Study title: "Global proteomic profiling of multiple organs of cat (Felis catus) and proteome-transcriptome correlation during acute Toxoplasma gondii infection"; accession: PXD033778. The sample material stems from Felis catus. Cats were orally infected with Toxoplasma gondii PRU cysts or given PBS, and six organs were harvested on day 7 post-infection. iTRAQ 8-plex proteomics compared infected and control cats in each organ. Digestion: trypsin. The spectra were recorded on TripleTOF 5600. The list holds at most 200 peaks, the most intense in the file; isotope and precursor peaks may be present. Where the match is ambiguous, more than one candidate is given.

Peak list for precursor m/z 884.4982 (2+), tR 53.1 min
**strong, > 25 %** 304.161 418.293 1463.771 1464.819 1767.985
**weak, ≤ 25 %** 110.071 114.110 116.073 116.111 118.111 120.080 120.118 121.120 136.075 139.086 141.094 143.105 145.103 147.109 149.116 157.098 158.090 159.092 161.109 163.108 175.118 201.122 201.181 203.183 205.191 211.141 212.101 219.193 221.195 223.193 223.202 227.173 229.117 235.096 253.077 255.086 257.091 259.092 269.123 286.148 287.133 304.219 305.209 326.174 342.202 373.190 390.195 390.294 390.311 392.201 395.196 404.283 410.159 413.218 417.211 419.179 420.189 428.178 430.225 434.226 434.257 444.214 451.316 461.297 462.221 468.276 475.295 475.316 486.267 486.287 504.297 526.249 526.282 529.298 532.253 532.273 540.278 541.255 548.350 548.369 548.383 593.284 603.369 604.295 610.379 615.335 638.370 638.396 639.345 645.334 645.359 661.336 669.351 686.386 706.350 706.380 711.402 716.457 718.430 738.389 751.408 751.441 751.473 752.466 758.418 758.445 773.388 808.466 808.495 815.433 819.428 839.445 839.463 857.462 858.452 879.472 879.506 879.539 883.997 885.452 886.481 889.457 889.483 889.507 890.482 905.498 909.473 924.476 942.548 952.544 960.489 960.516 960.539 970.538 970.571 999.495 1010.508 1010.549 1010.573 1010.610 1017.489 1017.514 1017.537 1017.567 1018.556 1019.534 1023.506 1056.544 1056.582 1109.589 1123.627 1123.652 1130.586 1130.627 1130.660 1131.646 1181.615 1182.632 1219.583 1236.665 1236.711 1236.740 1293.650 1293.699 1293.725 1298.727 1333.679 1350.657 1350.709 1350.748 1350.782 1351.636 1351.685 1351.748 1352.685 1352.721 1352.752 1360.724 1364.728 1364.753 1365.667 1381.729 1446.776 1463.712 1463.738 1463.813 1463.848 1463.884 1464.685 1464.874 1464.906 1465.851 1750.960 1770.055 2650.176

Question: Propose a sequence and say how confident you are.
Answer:
1) [iTRAQ8plex]-IGYLGAMLLLDER	very high, 99%

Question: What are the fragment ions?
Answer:
ion	m/z
tag reporter	114.110
tag reporter	116.111
tag reporter	118.111
tag reporter	120.118
tag reporter	121.120
Y immonium	136.075
y1-NH3	158.090
y1	175.118
y2-H2O	286.148
y2-NH3	287.133
y2	304.161
internal-LLD	342.202
internal-LGAM	373.190
a1	390.294
b1	418.293
b2	475.316
y4	532.273
a3	610.379
b3	638.370
y5	645.359
b4	751.473
y6	758.445
b5	808.495
b6	879.539
y7	889.483
y7 13C	890.482
y8	960.516
b7	1010.573
y9	1017.537
b8	1123.652
y10	1130.627
b9	1236.740
y11	1293.699
y12-NH3	1333.679
y12	1350.709
b11	1464.819